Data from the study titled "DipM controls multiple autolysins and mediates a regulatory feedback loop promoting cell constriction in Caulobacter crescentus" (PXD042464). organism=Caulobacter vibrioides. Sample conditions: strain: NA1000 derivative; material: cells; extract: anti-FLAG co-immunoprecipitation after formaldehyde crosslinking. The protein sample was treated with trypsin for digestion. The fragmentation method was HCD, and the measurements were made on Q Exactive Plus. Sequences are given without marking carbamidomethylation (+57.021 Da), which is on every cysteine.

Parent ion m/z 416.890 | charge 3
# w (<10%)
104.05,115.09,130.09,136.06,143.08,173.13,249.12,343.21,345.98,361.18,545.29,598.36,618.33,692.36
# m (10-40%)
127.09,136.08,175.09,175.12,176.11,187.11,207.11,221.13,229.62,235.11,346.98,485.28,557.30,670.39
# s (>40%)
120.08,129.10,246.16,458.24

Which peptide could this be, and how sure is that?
{"FTSDKLVPDAR": "firm"}

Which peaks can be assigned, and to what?
Imm-F = 120.08, y2 = 246.16, y4 = 458.24, y4^2 = 229.62, y1 = 175.12, a2 = 221.13, y5 = 557.30, y6 = 670.39, y3 = 361.18, b6 = 692.36, b2 = 249.12

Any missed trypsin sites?
1 left uncut: after K5.

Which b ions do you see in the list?
b2 and b6.

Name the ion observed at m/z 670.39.
It is y6 at m/z 670.39: the last 6 residues (LVPDAR), charge 1+.

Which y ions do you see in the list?
y1, y2, y3, y4, y5 and y6.